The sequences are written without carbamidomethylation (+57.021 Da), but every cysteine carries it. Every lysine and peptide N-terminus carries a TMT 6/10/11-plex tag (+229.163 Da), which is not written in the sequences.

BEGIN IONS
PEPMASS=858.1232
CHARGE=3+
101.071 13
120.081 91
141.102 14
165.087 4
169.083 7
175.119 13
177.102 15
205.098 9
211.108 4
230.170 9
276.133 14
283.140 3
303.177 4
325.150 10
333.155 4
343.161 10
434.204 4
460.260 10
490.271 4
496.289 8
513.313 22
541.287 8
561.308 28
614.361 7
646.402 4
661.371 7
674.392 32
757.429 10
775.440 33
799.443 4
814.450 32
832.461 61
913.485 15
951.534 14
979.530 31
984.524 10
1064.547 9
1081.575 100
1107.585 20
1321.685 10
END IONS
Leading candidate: TETITGFQVDAVPANGQTPIQR
How sure: 99%
Modifications: only the fixed ones | Calculated mass: 2571.3496 Da | Precursor error: -0.7 ppm | Protein match: Fibronectin (FN1, P02751) | Position in protein: 1929-1950 | Order not shown by the fragments: T1-E2, V9-D10, A11-V12, G16-Q17, P19-I20
Ions assigned: 101.07 [Imm-Q] | 120.08 [Imm-F] | 175.12 [y1] | 177.10 [internal GF-CO] | 205.10 [internal GF] | 230.17 [whole tag] | 276.13 [internal FQ] | 283.14 [internal PAN] | 303.18 [y2] | 333.16 [internal GFQ] | 343.16 [internal QVD] | 434.20 [internal TGFQ] | 460.26 [b2] | 496.29 [y4-NH3] | 513.31 [y4] | 541.29 [y10++] | 561.31 [b3] | 614.36 [y5] | 646.40 [a4] | 674.39 [b4] | 757.43 [b5-H2O] | 775.44 [b5] | 799.44 [y7] | 814.45 [b6-H2O] | 832.46 [b6] | 913.49 [y8] | 951.53 [a7] | 979.53 [b7] | 984.52 [y9] | 1064.55 [y10-NH3] | 1081.58 [y10] | 1107.59 [b8] | 1321.69 [b10]

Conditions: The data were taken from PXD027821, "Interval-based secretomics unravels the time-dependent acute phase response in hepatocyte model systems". Species sampled: Homo sapiens. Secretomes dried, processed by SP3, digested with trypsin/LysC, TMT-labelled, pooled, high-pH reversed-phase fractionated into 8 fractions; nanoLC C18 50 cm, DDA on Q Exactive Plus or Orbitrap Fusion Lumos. Sample details: material: secretome (cell culture supernatant). Proteins were cut into peptides with trypsin.